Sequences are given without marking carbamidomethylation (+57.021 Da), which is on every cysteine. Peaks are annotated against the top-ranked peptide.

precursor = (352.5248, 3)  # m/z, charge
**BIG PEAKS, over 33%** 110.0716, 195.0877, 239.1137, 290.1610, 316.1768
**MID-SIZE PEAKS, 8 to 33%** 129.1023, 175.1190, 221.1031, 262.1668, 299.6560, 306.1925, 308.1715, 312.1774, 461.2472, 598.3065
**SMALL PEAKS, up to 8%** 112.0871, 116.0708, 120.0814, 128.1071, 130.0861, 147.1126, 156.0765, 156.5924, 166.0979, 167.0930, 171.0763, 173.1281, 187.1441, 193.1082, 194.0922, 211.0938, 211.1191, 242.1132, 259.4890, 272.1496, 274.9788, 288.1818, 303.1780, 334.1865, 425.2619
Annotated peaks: immonium H = 110.0716; immonium R-17 = 112.0871; a2 = 173.1281; y1 = 175.1190; y5^2+ = 299.6560; y2 = 303.1780; y4 = 461.2472; y5 = 598.3065
Best hit: VTSAVHGTQR
Est. probability: 90%
Could also be: nothing close
Modified residues: none
Chemical formula: C43H74N16O15
Error: +0.6 ppm
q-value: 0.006
Species: Arabidopsis thaliana

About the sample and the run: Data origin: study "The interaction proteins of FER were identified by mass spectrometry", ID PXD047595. Source organism: Arabidopsis thaliana. The sample: genotype: FER-GFP transgenic; treatment: FER-GFP pull-down. Protein digestion was performed with trypsin. The spectra come from Q Exactive Plus, and fragmentation was by HCD.